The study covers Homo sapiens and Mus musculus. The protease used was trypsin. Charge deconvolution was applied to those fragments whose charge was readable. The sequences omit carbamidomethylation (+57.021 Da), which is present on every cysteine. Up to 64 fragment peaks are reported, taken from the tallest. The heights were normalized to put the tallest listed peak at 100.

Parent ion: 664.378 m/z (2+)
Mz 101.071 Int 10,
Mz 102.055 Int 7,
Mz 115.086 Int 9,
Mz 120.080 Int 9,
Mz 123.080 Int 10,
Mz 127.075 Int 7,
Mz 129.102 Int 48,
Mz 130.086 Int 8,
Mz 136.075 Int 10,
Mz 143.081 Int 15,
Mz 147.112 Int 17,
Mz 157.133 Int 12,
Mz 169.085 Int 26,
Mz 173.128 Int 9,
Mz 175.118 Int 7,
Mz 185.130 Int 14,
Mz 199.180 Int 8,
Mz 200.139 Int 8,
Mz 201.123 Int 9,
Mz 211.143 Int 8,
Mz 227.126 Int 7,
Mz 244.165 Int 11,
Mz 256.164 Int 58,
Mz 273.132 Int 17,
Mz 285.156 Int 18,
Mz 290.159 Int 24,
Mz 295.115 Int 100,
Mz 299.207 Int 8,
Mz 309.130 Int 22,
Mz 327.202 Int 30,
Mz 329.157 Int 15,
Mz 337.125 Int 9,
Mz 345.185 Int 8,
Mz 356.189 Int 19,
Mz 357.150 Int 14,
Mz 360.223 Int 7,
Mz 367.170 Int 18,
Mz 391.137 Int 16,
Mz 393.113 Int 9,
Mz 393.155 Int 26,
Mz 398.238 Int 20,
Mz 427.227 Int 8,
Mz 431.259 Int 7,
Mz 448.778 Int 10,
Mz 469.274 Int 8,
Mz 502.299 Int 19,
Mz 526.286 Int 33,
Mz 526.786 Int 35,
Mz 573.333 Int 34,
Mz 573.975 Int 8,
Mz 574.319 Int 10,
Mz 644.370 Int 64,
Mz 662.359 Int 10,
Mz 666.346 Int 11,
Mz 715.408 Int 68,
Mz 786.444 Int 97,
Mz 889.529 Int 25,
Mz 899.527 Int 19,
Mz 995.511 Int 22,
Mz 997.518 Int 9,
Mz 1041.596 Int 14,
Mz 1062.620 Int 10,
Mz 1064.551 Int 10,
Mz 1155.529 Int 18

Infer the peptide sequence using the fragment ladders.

For the precursor at m/z 664.378 in charge state 2+, the neutral mass is 1326.741 Da.

y ions in order from the C-terminus, measured from water plus a proton (19.018):
y1 147.112: +128.094 = K
y(n) 360.223: +213.111 = a gap that may be G + R, or N + V (this step gives no order)
y(n) 431.259: +71.036 = A
y(n) 502.299: +71.040 = A
y(n) 573.333: +71.034 = A
y(n) 644.370: +71.037 = A
y(n) 715.408: +71.038 = A
y(n) 786.444: +71.036 = A
Taking the last y ion from MH+ leaves 541.30 = unidentified residues

Sequence with mass gaps: [541.30]AAAAAA[213.111]K.

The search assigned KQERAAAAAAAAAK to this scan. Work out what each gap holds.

The gap of 541.30 is KQER, calculated 541.297.
The gap of 213.111 is AAA, calculated 213.111.
Total: 1326.737 Da calculated, 1326.741 Da from the precursor.

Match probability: 0.99
Peak identities:
101.071  immonium Q
102.055  immonium E
129.102  y1-H2O
130.086  y1-NH3
147.112  y1
200.139  y2-H2O
201.123  y2-NH3
285.156  int. AAAA
360.223  y4
431.259  y5
502.299  y6
573.333  y7
644.370  y8
715.408  y9
786.444  y10